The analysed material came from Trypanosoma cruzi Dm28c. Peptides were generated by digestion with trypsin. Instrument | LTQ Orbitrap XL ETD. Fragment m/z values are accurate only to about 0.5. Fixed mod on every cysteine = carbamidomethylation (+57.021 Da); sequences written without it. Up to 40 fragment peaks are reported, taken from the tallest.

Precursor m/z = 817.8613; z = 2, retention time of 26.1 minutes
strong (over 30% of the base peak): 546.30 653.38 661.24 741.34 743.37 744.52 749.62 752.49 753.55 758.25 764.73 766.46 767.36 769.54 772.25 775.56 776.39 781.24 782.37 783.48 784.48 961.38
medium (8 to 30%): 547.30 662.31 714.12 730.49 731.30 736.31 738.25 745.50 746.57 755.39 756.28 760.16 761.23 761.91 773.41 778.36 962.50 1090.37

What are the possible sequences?
EAESQEGKDDREEI - secure

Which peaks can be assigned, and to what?
546.30	y4
661.24	y5
776.39	y6
961.38	y8
1090.37	y9
653.38	y11++
753.55	y13++
731.30	b7
714.12	b7-NH3
662.31	y5 13C
962.50	y8 13C